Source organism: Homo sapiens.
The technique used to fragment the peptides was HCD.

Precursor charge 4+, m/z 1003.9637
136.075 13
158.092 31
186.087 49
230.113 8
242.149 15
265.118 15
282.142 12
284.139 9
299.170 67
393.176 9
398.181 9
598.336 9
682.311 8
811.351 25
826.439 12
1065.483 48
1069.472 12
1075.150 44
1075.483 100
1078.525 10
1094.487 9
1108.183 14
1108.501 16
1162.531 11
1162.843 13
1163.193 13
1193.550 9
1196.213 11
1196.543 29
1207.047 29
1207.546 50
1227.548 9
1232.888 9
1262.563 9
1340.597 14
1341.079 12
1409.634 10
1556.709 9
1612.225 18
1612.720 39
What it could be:
1) NAIQTYVPWNFHEPWPGQYQFSEDHDVEYFLR: fairly high
PTMs: none
Monoisotopic mass: 4011.8281 Da
Precursor mass error: -0.6 ppm
Matched intensity: 87%
Organism: Homo sapiens
Residues the ladder does not order: N1-A2, P8-E13, P14-W15, P16-Q20, S22-E23, H25-D26, V27-E28, Y29-R32
Explained peaks:
136.075 13 imm Y
158.092 31 a2
186.087 49 b2
230.113 8 int(QT)
242.149 15 int(IQ)
265.118 15 int(TY)
282.142 12 b3-NH3
284.139 9 int(PW)
299.170 67 b3
393.176 9 int(QTY)
398.181 9 int(PWN)
598.336 9 y4
682.311 8 int(PWNFH)
811.351 25 int(PWNFHE)
826.439 12 y6
1065.483 48 y17 2+
1069.472 12 ?
1075.150 44 y25 3+
1075.483 100 y25 3+ 13C
1078.525 10 y8
1094.487 9 ?
1108.183 14 y26 3+
1108.501 16 ?
1162.531 11 y27 3+
1162.843 13 ?
1163.193 13 ?
1193.550 9 y9
1196.213 11 y28 3+
1196.543 29 y28 3+ 13C
1207.047 29 y19 2+
1207.546 50 y19 2+ 13C
1227.548 9 ?
1232.888 9 ?
1262.563 9 y20-H2O 2+
1340.597 14 ?
1341.079 12 ?
1409.634 10 y11
1556.709 9 y12
1612.225 18 y25 2+
1612.720 39 y25 2+ 13C